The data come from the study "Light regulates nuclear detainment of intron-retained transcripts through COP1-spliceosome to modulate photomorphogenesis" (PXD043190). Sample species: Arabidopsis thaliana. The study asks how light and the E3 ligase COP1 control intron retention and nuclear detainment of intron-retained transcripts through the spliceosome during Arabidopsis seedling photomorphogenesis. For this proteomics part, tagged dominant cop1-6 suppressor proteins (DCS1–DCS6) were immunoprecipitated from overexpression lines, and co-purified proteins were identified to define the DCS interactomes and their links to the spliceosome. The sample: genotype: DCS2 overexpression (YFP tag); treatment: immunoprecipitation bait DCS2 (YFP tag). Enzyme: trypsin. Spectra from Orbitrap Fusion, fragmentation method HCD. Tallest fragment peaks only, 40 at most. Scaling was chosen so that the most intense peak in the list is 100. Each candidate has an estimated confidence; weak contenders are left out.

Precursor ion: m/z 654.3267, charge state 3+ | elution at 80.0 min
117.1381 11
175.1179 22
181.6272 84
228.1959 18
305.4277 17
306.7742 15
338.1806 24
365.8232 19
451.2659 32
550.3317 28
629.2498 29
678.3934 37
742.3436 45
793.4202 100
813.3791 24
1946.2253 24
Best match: STDHSTLAQNLDQVIYR
Conf.: very high
PTMs: none
Molecular formula: C83H133N25O30
Precursor error: -3.4 ppm
Matched intensity: 64%
Bond coverage: 9 of 16
Residues the ladder does not order: S1-T6, Q9-L11
Explained peaks: 175.1179 -> y1, 338.1806 -> y2, 451.2659 -> y3, 550.3317 -> y4, 629.2498 -> b6, 678.3934 -> y5, 742.3436 -> b7, 793.4202 -> y6, 813.3791 -> b8